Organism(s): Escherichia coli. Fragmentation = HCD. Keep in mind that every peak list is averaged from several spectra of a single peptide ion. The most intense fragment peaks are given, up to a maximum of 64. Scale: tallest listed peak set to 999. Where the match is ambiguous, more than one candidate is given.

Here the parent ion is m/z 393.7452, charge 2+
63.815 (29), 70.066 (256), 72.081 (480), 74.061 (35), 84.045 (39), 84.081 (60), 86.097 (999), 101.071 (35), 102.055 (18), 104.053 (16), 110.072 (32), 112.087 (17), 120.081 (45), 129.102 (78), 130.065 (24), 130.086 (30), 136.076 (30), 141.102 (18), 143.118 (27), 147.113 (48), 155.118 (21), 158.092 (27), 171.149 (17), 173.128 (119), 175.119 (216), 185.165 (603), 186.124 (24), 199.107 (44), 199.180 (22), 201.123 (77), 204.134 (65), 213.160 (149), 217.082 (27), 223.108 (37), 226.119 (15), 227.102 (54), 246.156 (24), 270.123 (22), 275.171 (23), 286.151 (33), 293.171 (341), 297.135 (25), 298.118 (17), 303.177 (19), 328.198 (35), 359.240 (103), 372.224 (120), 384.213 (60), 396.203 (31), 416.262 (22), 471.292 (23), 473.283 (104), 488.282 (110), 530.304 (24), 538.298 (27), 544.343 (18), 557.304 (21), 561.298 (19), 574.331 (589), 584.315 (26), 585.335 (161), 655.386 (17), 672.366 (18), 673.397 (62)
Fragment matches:
175.12 → y1 +R
303.18 → y2 +Q
416.26 → y3 +L
473.28 → y4 +G
574.33 → y5 +T
673.40 → y6 +V
213.16 → b2 +LV
158.09 → y1-NH3
286.15 → y2-NH3
557.30 → y5-NH3
655.39 → y6-H2O
328.20 → y6-H2O^2+
185.17 → a2
173.13 → int(VT-CO)
201.12 → int(VT)
72.08 → V immonium
74.06 → T immonium
84.05 → Q-NH3 immonium
86.10 → L/I immonium
101.07 → Q immonium
112.09 → R-NH3 immonium
Best candidate: LVTGLQR
Assignment confidence: 99%
Mods: none
Calculated monoisotopic mass: 785.4759 Da
Protein: Cysteine desulfurase (sufS, P77444)
Species: Escherichia coli
Order taken from the database: none